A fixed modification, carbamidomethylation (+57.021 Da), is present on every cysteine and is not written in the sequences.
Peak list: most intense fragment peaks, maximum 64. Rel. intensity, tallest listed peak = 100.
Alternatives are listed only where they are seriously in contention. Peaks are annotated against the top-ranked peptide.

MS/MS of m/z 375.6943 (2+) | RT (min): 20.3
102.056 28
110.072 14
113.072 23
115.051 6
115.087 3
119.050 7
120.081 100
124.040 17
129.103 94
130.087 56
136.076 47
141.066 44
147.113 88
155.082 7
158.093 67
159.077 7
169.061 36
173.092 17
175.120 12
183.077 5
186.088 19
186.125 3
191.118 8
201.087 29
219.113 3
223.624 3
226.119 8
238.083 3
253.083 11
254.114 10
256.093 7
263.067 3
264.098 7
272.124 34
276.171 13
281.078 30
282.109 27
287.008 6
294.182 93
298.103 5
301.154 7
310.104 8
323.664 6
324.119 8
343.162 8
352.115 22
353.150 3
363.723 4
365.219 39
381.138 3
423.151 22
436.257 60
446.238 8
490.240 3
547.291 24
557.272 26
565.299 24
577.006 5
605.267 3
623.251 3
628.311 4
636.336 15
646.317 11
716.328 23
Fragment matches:
102.056: immonium E
120.081: immonium F
129.103: y1-H2O
130.087: y1-NH3
147.113: y1
158.093: a2
169.061: b2-NH3
173.092: internal AE-CO
183.077: internal AE-H2O
186.088: b2
191.118: internal AF-CO
201.087: internal AE
219.113: internal AF
254.114: internal AEA-H2O
272.124: internal AEA
276.171: y2-H2O
294.182: y2
298.103: b3-NH3
343.162: internal AEAA
365.219: y3
436.257: y4
547.291: y5-H2O
565.299: y5
636.336: y6
Best hit: NAEAAFK
Reliability: firm, 99%
Elemental formula: C33H51N9O11 | Cleavages seen: 6 of 6 | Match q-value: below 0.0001 | Precursor neutral mass: 749.374 Da | Stretches of unproven order: none

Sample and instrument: The sample: material: cell pellet. Digested with trypsin. Instrument: Q Exactive.